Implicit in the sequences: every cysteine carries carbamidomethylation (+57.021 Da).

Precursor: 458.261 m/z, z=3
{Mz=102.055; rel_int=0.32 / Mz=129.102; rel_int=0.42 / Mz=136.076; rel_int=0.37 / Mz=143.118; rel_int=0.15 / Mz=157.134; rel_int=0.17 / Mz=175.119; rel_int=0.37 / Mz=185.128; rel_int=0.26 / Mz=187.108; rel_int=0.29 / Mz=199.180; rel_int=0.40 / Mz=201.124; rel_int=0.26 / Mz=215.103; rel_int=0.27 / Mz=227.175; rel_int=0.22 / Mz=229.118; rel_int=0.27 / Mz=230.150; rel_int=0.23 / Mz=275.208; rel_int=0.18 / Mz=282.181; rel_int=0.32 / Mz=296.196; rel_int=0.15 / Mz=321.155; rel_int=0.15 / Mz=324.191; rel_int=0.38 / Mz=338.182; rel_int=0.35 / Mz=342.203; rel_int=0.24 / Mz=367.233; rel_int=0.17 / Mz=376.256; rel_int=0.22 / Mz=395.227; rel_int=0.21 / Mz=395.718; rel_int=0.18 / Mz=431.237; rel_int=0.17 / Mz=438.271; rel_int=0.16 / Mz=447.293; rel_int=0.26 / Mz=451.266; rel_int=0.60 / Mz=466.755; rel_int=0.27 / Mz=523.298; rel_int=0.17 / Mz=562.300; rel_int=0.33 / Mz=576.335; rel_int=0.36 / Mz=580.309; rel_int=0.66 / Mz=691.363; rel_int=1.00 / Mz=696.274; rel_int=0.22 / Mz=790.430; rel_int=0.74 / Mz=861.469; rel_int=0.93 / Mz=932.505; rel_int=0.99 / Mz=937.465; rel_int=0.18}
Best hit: VS(fo)LLAAVDEATKK, 0.60; or (fo)-VSLLAAVDEATKK, 0.25
Protein: Apolipoprotein A-I (APOA1, A0A452S0P0)
Neutral mass: 1371.761 Da
Peak annotations for the first candidate: 691.363 [y6]; 932.505 [y9]; 861.469 [y8]; 790.430 [y7]; 129.102 [y1-H2O]; 199.180 [internal-LL-CO]; 324.191 [internal-S(fo)LL-H2O]; 576.335 [y5]; 102.055 [imm. E]; 187.108 [a2]; 215.103 [b2]; 229.118 [internal-S(fo)L]; 466.755 [y9 2+]; 185.128 [internal-LA]; 201.124 [internal-S(fo)L-CO]; 447.293 [y4]; 342.203 [internal-S(fo)LL]; 230.150 [internal-TK]; 376.256 [y3]; 227.175 [internal-LL]; 275.208 [y2]; 395.718 [y7 2+]; 431.237 [y8 2+]; 523.298 [y10 2+]; 157.134 [internal-LA-CO]

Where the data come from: The sample was prepared from Ursus arctos arctos. Experimental condition: material: blood plasma (EDTA); extract: 50K MWCO filter permeate. Proteolytic enzyme: trypsin. For these measurements the instrument was Q Exactive HF and fragmentation was done by HCD.